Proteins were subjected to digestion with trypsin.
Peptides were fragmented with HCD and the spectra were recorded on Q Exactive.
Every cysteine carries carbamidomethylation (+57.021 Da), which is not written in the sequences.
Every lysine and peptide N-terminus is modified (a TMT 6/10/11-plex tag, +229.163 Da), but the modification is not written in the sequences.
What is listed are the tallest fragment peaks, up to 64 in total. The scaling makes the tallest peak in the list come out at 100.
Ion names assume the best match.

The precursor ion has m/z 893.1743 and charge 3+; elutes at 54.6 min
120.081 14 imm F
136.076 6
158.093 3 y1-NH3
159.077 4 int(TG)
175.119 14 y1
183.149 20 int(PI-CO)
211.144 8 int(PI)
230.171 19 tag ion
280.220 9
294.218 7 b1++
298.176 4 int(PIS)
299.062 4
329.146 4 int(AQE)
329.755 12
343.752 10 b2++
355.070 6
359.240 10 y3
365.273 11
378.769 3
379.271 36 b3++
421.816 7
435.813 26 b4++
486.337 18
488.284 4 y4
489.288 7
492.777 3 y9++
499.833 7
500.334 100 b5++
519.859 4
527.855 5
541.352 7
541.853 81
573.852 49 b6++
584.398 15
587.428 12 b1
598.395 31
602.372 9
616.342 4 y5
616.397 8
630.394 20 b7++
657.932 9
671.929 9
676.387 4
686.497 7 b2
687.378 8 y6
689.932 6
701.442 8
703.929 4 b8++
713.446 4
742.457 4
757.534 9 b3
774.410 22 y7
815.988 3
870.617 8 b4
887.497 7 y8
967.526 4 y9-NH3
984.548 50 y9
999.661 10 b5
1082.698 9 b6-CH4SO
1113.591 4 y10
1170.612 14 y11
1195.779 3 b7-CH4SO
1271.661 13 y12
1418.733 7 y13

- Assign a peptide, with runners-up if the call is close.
  KVALEM(ox)LFTGEPISAQEALR [firm]

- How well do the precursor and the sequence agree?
  The deviation from the calculated m/z of 893.1715 is +3.2 ppm.

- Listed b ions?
  b1, b2, b3, b4, b5, b6, b7 and b8.

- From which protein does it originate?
  Enoyl-CoA hydratase domain-containing protein 3, mitochondrial (Echdc3, Q9D7J9), residues 197 to 216.